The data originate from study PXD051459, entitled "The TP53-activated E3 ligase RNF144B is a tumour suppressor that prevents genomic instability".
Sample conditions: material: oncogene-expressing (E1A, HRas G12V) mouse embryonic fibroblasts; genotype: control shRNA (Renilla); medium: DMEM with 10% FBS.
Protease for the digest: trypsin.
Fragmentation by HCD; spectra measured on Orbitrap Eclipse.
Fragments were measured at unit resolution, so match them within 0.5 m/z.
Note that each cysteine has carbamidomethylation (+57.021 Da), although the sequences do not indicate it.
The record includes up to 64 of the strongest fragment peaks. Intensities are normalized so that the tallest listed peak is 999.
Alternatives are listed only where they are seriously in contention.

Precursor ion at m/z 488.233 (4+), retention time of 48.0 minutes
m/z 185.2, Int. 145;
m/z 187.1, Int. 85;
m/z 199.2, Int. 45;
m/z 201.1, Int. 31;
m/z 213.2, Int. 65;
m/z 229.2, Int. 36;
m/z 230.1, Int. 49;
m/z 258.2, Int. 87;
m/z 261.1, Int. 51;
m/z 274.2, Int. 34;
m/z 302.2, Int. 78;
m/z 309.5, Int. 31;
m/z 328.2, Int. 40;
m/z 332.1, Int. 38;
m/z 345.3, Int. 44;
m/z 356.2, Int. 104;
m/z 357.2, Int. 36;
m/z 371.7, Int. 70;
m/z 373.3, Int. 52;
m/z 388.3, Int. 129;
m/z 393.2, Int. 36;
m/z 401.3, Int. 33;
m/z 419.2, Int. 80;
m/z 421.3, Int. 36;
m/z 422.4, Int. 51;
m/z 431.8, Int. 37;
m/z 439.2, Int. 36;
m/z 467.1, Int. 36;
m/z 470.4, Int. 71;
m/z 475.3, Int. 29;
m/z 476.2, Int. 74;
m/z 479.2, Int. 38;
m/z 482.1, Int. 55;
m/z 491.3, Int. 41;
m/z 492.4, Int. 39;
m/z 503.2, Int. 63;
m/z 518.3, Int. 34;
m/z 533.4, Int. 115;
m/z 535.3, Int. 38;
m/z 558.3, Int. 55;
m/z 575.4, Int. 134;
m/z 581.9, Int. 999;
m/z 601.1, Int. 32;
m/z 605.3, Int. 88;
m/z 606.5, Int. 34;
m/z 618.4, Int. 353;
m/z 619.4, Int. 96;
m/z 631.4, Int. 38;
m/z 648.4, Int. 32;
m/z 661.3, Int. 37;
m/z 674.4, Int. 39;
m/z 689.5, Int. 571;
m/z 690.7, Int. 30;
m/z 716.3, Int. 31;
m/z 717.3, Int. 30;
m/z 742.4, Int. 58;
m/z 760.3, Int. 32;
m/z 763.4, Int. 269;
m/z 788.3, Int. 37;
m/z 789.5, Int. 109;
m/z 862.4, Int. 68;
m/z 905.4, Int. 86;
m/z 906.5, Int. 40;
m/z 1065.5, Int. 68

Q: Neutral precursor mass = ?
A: From (m/z − 1.00728) × 4 we get 1948.903 Da.

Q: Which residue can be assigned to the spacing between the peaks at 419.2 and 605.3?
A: The spacing comes out at 186.1. That corresponds to tryptophan (W), residue mass 186.1.

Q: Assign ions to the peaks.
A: y5 419.2, y6 605.3, y7 742.4, y7++ 371.7, y8 905.4, y9 1065.5, y9++ 533.4, y10++ 581.9, y10+++ 388.3, y11++ 631.4, y16+++ 575.4, b4 356.2, b5 503.2, b6 618.4, b7 689.5, y2-NH3 187.1, y5-H2O 401.3, b4 iso1 357.2, y6 iso1 606.5, b6 iso1 619.4, y8 iso1 906.5

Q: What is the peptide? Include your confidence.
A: RAGAFDAVPCYHWSAGGK
ID confidence: very strong, 99%

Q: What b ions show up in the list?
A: b4, b5, b6 and b7.

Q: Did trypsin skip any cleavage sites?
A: The number of missed sites is 1: after R1.